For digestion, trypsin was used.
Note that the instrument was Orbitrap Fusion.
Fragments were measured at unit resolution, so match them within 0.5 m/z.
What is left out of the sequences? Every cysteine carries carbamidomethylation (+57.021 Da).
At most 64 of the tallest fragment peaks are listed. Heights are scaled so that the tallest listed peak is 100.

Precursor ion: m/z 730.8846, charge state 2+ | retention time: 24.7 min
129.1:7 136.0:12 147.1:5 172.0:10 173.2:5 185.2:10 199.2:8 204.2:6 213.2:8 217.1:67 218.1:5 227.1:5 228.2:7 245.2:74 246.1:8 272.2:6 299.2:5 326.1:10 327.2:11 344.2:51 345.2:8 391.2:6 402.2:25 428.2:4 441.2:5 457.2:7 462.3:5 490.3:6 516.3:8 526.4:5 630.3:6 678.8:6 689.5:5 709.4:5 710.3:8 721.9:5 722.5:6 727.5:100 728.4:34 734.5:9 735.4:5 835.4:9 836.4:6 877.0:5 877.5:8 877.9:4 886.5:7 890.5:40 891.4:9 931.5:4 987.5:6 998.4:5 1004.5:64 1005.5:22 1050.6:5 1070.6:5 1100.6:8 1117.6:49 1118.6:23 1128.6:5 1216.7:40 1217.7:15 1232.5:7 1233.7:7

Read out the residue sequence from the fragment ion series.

A precursor at m/z 730.8846 with charge 2+ means a neutral mass of 1459.755 Da.

y series from the C-terminal end, starting value H2O + H+ (19.018):
y1 147.1: +128.1 = K/Q
y2 204.2: +57.1 = G
y4 402.2: +198.0 = a gap that may be P + T, or V + V (this step gives no order)
y5 516.3: +114.1 = N
y6 630.3: +114.0 = N
y7 727.5: +97.2 = P
y8 890.5: +163.0 = Y
y9 1004.5: +114.0 = N
y10 1117.6: +113.1 = L/I
y11 1216.7: +99.1 = V
Going from the last y ion to the whole peptide (MH+): 244.1 = a gap that may be D + E, or F + P, or L/I + M, or M(+15.99) + P (this step gives no order)

In the b series, reading runs from the N-terminus and begins at a proton (1.007):
b2 245.2: +244.2 = a gap that may be D + E, or F + P, or L/I + M, or M(+15.99) + P (this step gives no order)
b3 344.2: +99.0 = V
b4 457.2: +113.0 = L/I
b6 734.5: +277.3 = a gap that may be N + Y (this step gives no order)

Result: [244.2 Da]VLNYPNN[198.0 Da]G(K/Q), incomplete where a mass is shown. L is written for L/I.

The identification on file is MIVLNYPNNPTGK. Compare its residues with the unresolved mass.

244.2: MI, 244.125 by calculation
198.0: PT, 198.100 by calculation
Whole peptide: calculated 1459.749 Da, measured 1459.755.

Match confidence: 0.99
Assignments:
y7 727.5
b2 245.2
a2 217.1
y9 1004.5
b3 344.2
y10 1117.6
y8 890.5
y11 1216.7
y7 isotope 728.4
y4 402.2
y10 isotope 1118.6
y9 isotope 1005.5
y11 isotope 1217.7
Y immonium 136.0
b3-17 327.2
b3-18 326.1
b6 734.5
y8 isotope 891.4
y5 516.3
y7-17 710.3
y10-17 1100.6
b2-17 228.2
y1-18 129.1
b4 457.2
y9-17 987.5
y6 630.3
y2 204.2
b2-18 227.1
y7-18 709.4
y1 147.1
prec-18^2 721.9
b6 isotope 735.4